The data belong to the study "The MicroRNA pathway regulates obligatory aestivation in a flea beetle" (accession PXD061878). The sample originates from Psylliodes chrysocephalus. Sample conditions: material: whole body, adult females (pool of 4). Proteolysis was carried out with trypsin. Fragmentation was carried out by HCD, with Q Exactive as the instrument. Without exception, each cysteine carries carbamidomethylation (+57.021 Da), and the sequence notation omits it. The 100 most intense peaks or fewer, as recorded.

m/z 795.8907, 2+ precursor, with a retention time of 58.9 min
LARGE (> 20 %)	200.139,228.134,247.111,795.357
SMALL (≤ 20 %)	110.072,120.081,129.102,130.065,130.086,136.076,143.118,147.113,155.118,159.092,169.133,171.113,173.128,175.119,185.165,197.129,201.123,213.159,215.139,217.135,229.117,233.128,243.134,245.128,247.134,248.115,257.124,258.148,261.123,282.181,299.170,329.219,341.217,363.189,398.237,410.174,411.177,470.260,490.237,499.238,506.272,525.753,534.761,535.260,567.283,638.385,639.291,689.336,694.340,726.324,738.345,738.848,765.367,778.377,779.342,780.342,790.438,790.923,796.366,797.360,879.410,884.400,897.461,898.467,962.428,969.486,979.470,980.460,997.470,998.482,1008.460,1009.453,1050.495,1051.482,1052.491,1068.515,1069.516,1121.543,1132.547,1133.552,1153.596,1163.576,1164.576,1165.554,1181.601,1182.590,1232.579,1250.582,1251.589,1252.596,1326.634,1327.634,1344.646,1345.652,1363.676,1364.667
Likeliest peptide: QLEMHSASLAIYPM (very high, 99%)
Calculated mass: 1589.7582 Da; Intensity explained: 48%; Protein match: NADH dehydrogenase [ubiquinone] 1 alpha subcomplex subunit 13 (PSYICH_LOCUS1500, A0A9P0CHZ6); Position in protein: 62-75; Species: Psylliodes chrysocephalus; Neutral mass: 1589.767 Da; Termini: one end was not made by the enzyme; Residues the ladder does not order: Q1-H5, A7-S8, P13-M14
Peak assignments:
- y2+, 247.111
- y3+, 410.174
- b5+, 639.291
- b6+, 726.324
- b8+, 884.400
- b9+, 997.470
- b9++, 499.238
- b10+, 1068.515
- b10++, 534.761
- b11+, 1181.601
- b12+, 1344.646
- b7-H2O+, 779.342
- b9-H2O+, 979.470
- b9-NH3+, 980.460
- b9-H2O++, 490.237
- b10-H2O+, 1050.495
- b10-NH3+, 1051.482
- b10-H2O++, 525.753
- b11-H2O+, 1163.576
- b11-NH3+, 1164.576
- b12-H2O+, 1326.634
- b12-NH3+, 1327.634
- a9+, 969.486
- a11+, 1153.596
- int. SL-CO, 173.128
- int. SL, 201.123
- int. LE-CO, 215.139
- int. YP-CO, 233.128
- int. LE, 243.134
- int. YP, 261.123
- imm(H), 110.072
- imm(Y), 136.076
- y2+ isotope, 248.115
- y3+ isotope, 411.177
- b10++ isotope, 535.260
- b7-H2O+ isotope, 780.342
- b9+ isotope, 998.482
- b10-NH3+ isotope, 1052.491
- b10+ isotope, 1069.516
- b12+ isotope, 1345.652